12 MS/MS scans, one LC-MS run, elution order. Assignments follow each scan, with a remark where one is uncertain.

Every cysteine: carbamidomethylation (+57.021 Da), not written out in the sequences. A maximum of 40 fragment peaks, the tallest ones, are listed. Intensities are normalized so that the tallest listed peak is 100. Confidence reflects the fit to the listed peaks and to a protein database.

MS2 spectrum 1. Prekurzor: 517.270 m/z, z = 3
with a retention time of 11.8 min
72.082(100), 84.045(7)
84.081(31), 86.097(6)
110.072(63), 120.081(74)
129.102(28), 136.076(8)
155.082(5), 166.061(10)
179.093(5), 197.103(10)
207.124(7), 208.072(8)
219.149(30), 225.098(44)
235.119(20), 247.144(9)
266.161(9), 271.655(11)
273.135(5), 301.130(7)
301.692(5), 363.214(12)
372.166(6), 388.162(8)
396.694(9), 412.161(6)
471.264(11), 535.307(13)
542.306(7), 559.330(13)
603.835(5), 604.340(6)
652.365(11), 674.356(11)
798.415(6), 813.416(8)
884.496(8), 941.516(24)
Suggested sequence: unassigned

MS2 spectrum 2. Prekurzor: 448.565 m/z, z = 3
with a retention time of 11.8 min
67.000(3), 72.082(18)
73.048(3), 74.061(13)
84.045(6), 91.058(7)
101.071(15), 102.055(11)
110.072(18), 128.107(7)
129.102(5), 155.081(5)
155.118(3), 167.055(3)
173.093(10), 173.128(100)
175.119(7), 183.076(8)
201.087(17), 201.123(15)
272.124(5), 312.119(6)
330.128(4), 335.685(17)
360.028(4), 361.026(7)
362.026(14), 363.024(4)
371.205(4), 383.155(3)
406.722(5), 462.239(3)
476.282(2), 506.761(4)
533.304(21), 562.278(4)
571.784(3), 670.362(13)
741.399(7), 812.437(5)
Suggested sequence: no reliable match

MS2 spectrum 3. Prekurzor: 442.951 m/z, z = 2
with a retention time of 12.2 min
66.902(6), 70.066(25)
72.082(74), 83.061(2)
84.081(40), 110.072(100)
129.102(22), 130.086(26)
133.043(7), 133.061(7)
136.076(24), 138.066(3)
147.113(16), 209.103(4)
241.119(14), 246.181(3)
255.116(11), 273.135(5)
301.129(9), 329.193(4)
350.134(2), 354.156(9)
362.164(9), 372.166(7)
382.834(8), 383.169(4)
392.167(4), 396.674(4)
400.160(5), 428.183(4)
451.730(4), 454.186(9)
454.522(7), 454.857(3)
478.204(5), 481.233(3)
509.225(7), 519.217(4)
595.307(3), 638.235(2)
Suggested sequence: not identified

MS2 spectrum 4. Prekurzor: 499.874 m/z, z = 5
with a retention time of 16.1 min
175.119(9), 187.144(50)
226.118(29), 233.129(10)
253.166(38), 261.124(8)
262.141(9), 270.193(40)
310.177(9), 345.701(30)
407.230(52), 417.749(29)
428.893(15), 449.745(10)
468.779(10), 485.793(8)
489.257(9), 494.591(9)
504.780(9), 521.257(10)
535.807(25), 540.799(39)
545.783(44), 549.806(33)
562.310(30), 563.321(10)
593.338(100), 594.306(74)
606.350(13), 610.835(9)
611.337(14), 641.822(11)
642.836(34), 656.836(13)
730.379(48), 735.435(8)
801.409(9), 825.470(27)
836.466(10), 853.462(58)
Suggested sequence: unknown

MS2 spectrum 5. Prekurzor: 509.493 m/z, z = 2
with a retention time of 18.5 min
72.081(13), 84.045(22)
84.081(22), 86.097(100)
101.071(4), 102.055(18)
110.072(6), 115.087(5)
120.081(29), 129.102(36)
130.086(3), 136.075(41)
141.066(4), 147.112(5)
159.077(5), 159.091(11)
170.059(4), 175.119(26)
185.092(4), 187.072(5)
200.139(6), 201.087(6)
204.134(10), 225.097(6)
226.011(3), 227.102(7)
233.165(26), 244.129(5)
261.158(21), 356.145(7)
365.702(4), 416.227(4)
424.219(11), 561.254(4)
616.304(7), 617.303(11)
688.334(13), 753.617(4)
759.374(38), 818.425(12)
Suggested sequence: unassigned

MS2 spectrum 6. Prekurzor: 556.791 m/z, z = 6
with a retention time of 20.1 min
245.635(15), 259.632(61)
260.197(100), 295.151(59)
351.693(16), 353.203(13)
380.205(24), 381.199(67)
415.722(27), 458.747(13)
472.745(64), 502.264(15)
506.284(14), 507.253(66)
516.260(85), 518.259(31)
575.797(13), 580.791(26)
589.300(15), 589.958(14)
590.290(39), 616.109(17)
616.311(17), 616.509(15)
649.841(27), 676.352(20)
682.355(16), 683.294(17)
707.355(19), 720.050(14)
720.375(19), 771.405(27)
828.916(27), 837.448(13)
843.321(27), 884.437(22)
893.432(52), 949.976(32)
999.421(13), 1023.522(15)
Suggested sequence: none found

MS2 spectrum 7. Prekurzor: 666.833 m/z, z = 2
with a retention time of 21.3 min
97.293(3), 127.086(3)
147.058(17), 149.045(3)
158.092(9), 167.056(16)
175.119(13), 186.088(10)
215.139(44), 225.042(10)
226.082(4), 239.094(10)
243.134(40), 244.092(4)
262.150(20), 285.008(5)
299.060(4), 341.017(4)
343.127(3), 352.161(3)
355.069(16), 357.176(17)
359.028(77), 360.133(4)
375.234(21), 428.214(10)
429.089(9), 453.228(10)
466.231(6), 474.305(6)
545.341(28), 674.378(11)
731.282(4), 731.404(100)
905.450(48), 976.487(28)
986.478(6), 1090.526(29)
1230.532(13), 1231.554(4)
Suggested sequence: no confident match

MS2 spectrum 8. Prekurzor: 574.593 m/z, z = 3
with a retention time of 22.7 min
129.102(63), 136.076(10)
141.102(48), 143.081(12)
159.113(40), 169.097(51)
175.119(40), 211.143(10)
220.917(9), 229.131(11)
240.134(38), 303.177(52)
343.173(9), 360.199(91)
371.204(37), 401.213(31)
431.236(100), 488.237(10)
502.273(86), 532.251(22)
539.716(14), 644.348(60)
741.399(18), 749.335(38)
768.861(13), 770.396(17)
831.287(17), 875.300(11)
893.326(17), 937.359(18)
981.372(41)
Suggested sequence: none found

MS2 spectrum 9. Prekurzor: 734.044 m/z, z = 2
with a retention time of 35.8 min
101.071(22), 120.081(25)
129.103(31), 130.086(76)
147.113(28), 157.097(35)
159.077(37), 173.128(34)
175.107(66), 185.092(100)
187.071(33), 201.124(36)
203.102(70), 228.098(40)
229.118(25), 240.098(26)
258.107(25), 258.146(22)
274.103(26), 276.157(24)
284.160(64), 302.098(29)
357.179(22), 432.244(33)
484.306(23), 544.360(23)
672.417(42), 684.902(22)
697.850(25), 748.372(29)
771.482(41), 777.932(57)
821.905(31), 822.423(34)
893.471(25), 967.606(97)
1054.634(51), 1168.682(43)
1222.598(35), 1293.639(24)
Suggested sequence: no confident match
Several fragments fit a peptide of similar m/z: GSTGEDVGESLNSPVVQQLRK [z=3] - y_1 at 147.113, y_4 at 544.360, y_5 at 672.417, y_6 at 771.482, y_8 at 967.606, y_9 at 1054.634, y_10 at 1168.682

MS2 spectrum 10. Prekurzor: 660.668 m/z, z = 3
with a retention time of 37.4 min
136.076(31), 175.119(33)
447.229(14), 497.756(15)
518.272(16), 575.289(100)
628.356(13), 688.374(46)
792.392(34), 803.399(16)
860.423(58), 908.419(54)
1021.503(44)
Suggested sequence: no peptide assigned

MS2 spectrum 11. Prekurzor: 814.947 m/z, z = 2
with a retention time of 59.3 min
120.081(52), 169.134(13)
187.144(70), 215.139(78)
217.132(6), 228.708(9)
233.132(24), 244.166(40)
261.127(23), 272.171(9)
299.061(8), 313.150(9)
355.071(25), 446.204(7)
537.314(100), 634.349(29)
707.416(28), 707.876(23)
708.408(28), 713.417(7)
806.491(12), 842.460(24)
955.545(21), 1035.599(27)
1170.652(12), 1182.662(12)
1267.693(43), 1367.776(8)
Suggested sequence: none found

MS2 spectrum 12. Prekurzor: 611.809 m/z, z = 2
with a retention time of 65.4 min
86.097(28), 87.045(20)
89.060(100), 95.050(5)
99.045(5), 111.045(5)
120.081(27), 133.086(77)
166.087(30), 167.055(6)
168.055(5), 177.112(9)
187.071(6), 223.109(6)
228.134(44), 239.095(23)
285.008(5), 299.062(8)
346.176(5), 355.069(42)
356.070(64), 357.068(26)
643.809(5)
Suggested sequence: no reliable match

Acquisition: Species sampled: Caulobacter vibrioides. The study maps protein interaction partners of the cell-division regulator DipM and its autolysin targets in Caulobacter crescentus by crosslinking co-immunoprecipitation and mass spectrometry. These runs belong to the SdpA-FLAG bait experiment, in which the FLAG-tagged lytic transglycosylase SdpA is compared with an untagged SdpA control strain. The sample: strain: NA1000 derivative; material: cells; extract: anti-FLAG co-immunoprecipitation after formaldehyde crosslinking. Enzymatic digestion was performed using trypsin. Which instrument and fragmentation? Q Exactive Plus and HCD.